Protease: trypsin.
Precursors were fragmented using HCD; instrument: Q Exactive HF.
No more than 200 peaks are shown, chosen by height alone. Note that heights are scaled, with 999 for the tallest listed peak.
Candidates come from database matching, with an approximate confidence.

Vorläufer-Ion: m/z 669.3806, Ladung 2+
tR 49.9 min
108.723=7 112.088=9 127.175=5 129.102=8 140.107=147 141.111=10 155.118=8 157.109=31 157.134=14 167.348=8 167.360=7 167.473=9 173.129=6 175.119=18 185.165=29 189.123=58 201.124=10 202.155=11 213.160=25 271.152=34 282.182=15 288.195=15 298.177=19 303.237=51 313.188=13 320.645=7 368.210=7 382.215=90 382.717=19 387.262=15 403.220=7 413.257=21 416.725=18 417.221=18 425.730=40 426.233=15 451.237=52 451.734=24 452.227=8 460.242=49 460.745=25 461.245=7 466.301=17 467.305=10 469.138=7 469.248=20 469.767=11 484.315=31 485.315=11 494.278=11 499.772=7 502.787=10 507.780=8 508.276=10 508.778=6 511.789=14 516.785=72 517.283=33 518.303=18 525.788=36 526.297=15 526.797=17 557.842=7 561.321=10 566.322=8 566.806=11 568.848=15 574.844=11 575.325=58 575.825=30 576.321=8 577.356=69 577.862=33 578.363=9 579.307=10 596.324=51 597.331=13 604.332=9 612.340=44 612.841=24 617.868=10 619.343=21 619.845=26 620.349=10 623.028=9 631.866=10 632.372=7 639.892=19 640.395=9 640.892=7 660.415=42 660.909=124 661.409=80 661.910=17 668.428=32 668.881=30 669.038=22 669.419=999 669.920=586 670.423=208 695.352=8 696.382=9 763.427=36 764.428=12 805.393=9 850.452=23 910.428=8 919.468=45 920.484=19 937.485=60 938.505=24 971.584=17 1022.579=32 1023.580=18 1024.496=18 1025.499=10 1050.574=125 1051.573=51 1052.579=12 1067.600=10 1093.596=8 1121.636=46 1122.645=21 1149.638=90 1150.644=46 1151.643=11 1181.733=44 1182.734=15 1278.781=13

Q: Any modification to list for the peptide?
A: Yes, propionylation on K7.

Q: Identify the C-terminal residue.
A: It is glycine (G).

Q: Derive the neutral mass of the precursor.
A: In daltons, 1336.747, from (m/z − 1.00728) × 2.

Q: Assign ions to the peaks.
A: 112.09 is imm R-NH3; 189.12 is y2; 271.15 is b2; 288.20 is y3; 368.21 is b3; 382.22 is b7++; 382.72 is b7++ isotope; 416.73 is b8-H2O++; 417.22 is b8-NH3++; 425.73 is b8++; 426.23 is b8++ isotope; 460.24 is b9-H2O++; 460.75 is b9-H2O++ isotope; 461.25 is b9-H2O++ 2nd isotope; 469.25 is b9++; 516.79 is b10-H2O++; 517.28 is b10-H2O++ isotope; 525.79 is b10++; 566.32 is b11-H2O++; 566.81 is b11-NH3++; 575.33 is b11++; 575.83 is b11++ isotope; 579.31 is b6; 631.87 is b12++; 632.37 is b12++ isotope; 763.43 is b7; 764.43 is b7 isotope; 850.45 is b8; 919.47 is b9-H2O; 937.49 is b9; 1022.58 is a10; 1023.58 is a10 isotope; 1050.57 is b10; 1051.57 is b10 isotope; 1052.58 is b10 2nd isotope; 1067.60 is y11; 1149.64 is b11; 1150.64 is b11 isotope; 1151.64 is b11 2nd isotope

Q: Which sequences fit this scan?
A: RNPPGGK(prop)SSLVLG
Confidence: 90%

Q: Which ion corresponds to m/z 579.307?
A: That's b6 at m/z 579.307, in other words the first 6 residues (RNPPGG), charge 1+.

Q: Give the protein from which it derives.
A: Jupiter microtubule associated homolog 1 (JPT1, Q9UK76), residues 142 to 154.

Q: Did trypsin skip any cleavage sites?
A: The number of missed sites is 1: after R1.

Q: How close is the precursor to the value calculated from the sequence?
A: The mass error is +0.3 ppm, as the calculated m/z is 669.3804.